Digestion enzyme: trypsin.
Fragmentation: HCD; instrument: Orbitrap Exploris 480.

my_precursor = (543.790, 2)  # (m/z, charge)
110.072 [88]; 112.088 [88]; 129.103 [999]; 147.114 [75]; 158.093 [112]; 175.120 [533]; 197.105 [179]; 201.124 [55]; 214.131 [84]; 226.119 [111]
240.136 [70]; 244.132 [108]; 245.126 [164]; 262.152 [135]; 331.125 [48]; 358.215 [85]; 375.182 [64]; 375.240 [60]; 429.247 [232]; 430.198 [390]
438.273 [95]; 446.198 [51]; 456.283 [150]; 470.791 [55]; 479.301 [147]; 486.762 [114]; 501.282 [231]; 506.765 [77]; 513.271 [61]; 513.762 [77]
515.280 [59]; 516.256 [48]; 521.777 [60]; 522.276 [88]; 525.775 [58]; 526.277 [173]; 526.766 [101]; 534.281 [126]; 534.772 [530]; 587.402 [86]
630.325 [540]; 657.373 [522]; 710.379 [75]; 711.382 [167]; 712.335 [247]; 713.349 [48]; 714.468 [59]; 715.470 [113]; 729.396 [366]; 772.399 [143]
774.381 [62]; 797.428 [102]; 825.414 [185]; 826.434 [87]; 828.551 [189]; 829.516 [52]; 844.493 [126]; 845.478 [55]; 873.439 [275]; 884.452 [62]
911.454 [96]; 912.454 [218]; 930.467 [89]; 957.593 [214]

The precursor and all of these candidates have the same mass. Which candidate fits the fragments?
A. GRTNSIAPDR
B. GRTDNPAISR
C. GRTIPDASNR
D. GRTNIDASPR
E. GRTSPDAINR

B, namely GRTDNPAISR.

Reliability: 99%
Ions assigned:
y1 175.120
p-H2O++ 534.772
y6 657.373
b4 430.198
y8 873.439
b7 712.335
y4-NH3 429.247
b9 912.454
b8 825.414
b2-NH3 197.105
y2-NH3 245.126
y7 772.399
y2 262.152
y1-NH3 158.093
a8 797.428
imm R-NH3 112.088
y3-NH3 358.215
b2 214.131
y9-NH3++ 506.765
y3 375.240
y9++ 515.280
internal IS 201.124
internal TDN 331.125